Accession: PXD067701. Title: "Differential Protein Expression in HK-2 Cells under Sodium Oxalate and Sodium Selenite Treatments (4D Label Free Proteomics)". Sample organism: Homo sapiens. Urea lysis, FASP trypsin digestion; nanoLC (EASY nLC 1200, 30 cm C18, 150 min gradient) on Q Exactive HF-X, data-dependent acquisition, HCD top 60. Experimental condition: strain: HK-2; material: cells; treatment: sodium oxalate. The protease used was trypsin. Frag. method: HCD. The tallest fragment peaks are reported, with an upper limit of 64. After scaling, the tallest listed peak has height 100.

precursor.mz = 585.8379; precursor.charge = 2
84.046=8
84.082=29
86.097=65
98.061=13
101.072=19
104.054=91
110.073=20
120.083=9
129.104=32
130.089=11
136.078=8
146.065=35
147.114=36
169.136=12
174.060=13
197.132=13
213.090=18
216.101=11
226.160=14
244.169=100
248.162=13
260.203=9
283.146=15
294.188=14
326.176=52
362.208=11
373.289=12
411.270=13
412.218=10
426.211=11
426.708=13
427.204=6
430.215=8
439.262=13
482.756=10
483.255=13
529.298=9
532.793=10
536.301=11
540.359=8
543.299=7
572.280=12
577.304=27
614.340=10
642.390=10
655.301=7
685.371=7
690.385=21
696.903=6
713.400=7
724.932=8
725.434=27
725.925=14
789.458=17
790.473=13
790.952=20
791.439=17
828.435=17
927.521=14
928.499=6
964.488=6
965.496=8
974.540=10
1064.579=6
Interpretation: VPGQFLAVDPK (99%)
Molecular formula: C55H87N13O15
Calculated monoisotopic mass: 1169.6445 Da
Error: +14.3 ppm
Explained intensity: 39%
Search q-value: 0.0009
Source protein: Splicing factor 3B subunit 3 (SF3B3, Q15393)
Residues: 116-126
Cleavage: one end was not made by the enzyme
Stretches of unproven order: G3-Q4, V8-D9
Annotated peaks: 244.169 is y2, 86.097 is immonium L/I, 147.114 is y1, 129.104 is y1-H2O, 84.082 is immonium K-NH3, 101.072 is immonium Q, 789.458 is y7, 226.160 is a3, 197.132 is b2, 169.136 is a2, 130.089 is y1-NH3, 536.301 is y10++, 642.390 is y6, 614.340 is int. PGQFLA, 974.540 is y9, 120.083 is immonium F, 529.298 is y5, 84.046 is immonium Q-NH3, 430.215 is int. PGQF, 543.299 is int. PGQFL, 713.400 is b7